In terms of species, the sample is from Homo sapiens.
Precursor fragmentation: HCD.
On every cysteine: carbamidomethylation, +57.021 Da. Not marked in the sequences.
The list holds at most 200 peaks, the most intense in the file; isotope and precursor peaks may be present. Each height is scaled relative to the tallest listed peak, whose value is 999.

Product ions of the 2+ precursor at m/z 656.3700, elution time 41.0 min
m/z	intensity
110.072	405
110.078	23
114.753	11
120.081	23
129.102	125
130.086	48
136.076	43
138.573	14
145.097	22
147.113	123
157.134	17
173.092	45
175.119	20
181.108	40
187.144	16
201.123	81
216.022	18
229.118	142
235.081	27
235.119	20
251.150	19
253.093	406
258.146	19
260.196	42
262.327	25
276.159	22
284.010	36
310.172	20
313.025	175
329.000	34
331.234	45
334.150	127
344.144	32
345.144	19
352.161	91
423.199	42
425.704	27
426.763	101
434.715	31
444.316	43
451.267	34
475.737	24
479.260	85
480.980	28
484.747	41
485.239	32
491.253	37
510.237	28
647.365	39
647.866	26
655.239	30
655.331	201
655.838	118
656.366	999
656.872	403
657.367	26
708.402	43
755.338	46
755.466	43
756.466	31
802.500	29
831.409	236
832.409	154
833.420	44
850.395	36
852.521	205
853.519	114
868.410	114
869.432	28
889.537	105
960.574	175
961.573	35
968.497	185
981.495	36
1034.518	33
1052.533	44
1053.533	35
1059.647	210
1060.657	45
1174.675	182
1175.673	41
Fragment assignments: immonium H = 110.072; y1-18 = 129.102; y1-17 = 130.086; y1 = 147.113; b2-18 = 235.081; b2 = 253.093; int. VAS = 258.146; y2 = 260.196; y3 = 331.234; b3-18 = 334.150; b3 = 352.161; b4 = 423.199; b9-18^2 = 425.704; b9^2 = 434.715; y4 = 444.316; b10^2 = 491.253; b5 = 510.237; parent-18^2 = 647.365; parent-18^2 iso1 = 647.866; parent^2 = 656.366; parent^2 iso1 = 656.872; b8 = 755.338; y8 = 802.500; b9-18 = 850.395; b9 = 868.410; y9 = 889.537; y10 = 960.574; y10 iso1 = 961.573; b10 = 981.495; b11-18 = 1034.518; b11 = 1052.533; b11 iso1 = 1053.533; y11 = 1059.647; y11 iso1 = 1060.657; y12 = 1174.675; y12 iso1 = 1175.673
Putative peptide: HDVASGSTILALK (very strong)
Modifications: none
Formula: C57H98N16O19
Monoisotopic mass: 1310.7194 Da
Backbone bonds with an ion: 10 of 12
Protein match: Complement C1q tumor necrosis factor-related protein 2 (C1QTNF2, Q9BXJ5)
Position in protein: 230-242
Organism: Homo sapiens